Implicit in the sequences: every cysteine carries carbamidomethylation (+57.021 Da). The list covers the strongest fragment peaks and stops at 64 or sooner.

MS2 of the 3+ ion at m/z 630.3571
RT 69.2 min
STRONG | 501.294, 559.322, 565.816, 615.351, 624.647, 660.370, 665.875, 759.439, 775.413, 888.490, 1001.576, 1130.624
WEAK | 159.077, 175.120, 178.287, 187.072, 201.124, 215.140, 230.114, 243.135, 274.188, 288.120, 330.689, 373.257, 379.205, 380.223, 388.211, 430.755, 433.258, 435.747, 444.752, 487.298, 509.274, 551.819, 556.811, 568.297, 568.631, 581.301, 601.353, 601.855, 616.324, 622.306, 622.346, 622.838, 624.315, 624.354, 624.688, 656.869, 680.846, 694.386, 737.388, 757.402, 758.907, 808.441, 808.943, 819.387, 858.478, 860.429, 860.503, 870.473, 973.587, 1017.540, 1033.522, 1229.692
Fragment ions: 175.120 = y1 +R | 274.188 = y2 +V | 373.257 = y3 +V | 559.322 = y5 +GE | 660.370 = y6 +T | 330.689 = y6²⁺ | 759.439 = y7 +V | 380.223 = y7²⁺ | 433.258 = b3 +LYR | 775.413 = b7 | 388.211 = b7²⁺ | 888.490 = b8 +I | 444.752 = b8²⁺ | 1001.576 = b9 +L | 501.294 = b9²⁺ | 1130.624 = b10 +E | 565.816 = b10²⁺ | 1229.692 = b11 +V | 615.351 = b11²⁺ | 665.875 = b12²⁺ +T | 694.386 = b13²⁺ +G | 758.907 = b14²⁺ +E | 808.441 = b15²⁺ +V | 757.402 = b7-H2O | 379.205 = b7-H2O²⁺ | 435.747 = b8-H2O²⁺ | 556.811 = b10-H2O²⁺ | 656.869 = b12-H2O²⁺ | 860.503 = a8 | 973.587 = a9 | 624.354 = p-H2O³⁺ | 624.688 = p-NH3³⁺ | 159.077 = internal-GT | 187.072 = internal-GE | 201.124 = internal-SI | 215.140 = internal-LE-CO | 243.135 = internal-LE | 288.120 = internal-TGE | 808.943 = b15²⁺ M+1
Call: LYRPGTSILEVTGEVVR
Confidence in the match: 0.99
Alternative assignments: none in contention
Molecular formula: C84H141N23O26
Calculated mass: 1888.0418 Da
Explained intensity: 84%
Cleavages seen: 11 of 16
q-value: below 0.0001
Protein match: Xaa-Pro aminopeptidase (pepP, P15034)
Position in protein: 304-320
Species: Escherichia coli
Order taken from the database: L1-R3, P4-S7

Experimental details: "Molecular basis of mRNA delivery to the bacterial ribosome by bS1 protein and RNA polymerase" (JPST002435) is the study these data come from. Biological source: Escherichia coli. Experimental condition: fraction: peptide SEC fraction 10. The peptides come from proteins digested with trypsin. Instrument: Orbitrap Fusion Lumos; fragmentation: HCD.